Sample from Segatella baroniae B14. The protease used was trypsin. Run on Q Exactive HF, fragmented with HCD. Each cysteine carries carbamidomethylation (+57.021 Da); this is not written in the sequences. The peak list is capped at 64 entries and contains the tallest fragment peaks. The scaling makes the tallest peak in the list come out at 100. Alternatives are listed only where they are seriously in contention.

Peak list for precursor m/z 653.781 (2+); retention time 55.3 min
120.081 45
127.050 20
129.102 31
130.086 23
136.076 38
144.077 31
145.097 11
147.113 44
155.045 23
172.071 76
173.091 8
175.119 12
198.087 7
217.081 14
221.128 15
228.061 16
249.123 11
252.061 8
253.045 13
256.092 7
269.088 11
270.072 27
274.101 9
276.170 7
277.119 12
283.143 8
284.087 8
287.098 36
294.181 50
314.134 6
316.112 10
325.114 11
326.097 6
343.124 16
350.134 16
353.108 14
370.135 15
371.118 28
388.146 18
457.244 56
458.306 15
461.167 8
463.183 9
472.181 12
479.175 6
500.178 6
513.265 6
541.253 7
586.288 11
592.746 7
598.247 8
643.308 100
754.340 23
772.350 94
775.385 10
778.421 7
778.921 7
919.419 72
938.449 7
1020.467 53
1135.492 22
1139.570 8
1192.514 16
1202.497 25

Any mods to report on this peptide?
No, nothing to report.

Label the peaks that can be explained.
147.113 is y1 +K | 294.181 is y2 +F | 457.244 is y3 +Y | 586.288 is y4 +E | 643.308 is y5 +G | 772.350 is y6 +E | 919.419 is y7 +F | 1020.467 is y8 +T | 1135.492 is y9 +D | 1192.514 is y10 +G | 172.071 is b2 +NG | 287.098 is b3 +D | 388.146 is b4 +T | 129.102 is y1-H2O | 130.086 is y1-NH3 | 276.170 is y2-H2O | 754.340 is y6-H2O | 155.045 is b2-NH3 | 269.088 is b3-H2O | 270.072 is b3-NH3 | 370.135 is b4-H2O | 371.118 is b4-NH3 | 144.077 is a2 | 217.081 is DT internal | 221.128 is TF-CO internal | 249.123 is TF internal | 256.092 is GDT-H2O internal | 274.101 is GDT internal | 277.119 is FE internal | 316.112 is EGE internal | 350.134 is GEY internal | 463.183 is FEGE internal | 479.175 is EGEY internal | 120.081 is F immonium | 136.076 is Y immonium

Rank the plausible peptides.
NGDTFEGEYFK, probability 0.99

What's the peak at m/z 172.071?
The signal at m/z 172.071 is annotated b2: the first 2 residues (NG), charge 1+.

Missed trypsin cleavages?
None were missed.

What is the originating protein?
Phosphatidylinositol-4-phosphate 5-kinase (PBR_2623, D8DYX8), residues 38 to 48.

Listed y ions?
y1, y2, y3, y4, y5, y6, y7, y8, y9 and y10.